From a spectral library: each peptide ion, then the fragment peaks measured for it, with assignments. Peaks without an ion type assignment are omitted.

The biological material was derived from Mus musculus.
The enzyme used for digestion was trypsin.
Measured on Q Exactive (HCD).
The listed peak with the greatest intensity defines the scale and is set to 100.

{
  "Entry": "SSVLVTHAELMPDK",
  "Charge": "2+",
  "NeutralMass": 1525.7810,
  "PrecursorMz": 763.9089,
  "moz": [110.071, 129.102, 130.087, 147.113, 185.165, 213.160, 256.130, 262.140, 274.142, 359.193, 387.223, 468.285, 603.310, 627.330, 732.373, 803.397, 940.449, 1037.561, 1041.510, 1140.557, 1168.594, 1253.639],
  "height": [26, 38, 19, 36, 30, 17, 50, 20, 50, 100, 30, 10, 14, 20, 12, 18, 15, 20, 51, 27, 23, 18],
  "label": ["Imm-H", "y1-H2O", "y1-NH3", "y1", "int. VL-CO", "int. VL", "b3-H2O", "y2", "b3", "y3", "b4", "b5-H2O", "y5", "y11++", "y6", "y7", "y8", "b10", "y9", "y10", "b11", "y11"]
}
Estimated confidence: 0.99